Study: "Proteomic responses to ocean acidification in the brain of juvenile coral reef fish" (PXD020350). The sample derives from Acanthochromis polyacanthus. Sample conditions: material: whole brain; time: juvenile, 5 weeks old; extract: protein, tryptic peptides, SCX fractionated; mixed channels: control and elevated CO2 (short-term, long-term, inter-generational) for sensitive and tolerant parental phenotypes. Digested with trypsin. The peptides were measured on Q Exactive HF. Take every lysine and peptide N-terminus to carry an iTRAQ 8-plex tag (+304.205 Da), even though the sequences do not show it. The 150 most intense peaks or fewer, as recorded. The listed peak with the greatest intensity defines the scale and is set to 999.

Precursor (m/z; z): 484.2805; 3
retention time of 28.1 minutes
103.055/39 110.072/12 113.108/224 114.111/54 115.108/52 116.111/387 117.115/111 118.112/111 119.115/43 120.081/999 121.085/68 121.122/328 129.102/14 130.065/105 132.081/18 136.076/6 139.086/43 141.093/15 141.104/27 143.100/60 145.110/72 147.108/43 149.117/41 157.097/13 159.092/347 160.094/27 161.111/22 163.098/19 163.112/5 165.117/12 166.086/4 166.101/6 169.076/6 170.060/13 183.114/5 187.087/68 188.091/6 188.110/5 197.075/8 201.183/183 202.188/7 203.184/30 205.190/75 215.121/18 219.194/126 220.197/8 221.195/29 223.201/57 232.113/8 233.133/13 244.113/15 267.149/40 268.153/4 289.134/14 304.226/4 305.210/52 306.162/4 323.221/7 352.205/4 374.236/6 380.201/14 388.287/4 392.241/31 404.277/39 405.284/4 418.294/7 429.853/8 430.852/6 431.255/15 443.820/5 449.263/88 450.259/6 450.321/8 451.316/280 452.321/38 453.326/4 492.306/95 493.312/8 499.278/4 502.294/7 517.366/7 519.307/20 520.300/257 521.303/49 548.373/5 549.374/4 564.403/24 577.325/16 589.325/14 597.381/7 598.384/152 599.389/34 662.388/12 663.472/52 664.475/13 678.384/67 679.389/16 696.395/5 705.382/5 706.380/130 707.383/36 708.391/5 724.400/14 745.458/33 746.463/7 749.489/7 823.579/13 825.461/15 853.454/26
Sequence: SGAWFFK (near certain, 99%)
Chemical formula: C57[13C]14H103N15[15N]2O15 | Precursor error: -2.3 ppm | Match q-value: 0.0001 | Neutral mass: 1449.820 Da | Order not shown by the fragments: none
Ions assigned:
ion	m/z
tag reporter	113.108
tag reporter	114.111
tag reporter	115.108
tag reporter	116.111
tag reporter	117.115
tag reporter	118.112
tag reporter	119.115
tag reporter	121.122
immonium W	159.092
immonium W iso1	160.094
intact tag	305.210
b1	392.241
b2-H2O	431.255
b2	449.263
y1	451.316
y1 iso1	452.321
y1 iso2	453.326
a3	492.306
a3 iso1	493.312
b3-H2O	502.294
b3	520.300
b3 iso1	521.303
y2	598.384
y2 iso1	599.389
a4	678.384
a4 iso1	679.389
b4	706.380
b4 iso1	707.383
b4 iso2	708.391
y3	745.458
y3 iso1	746.463
b5	853.454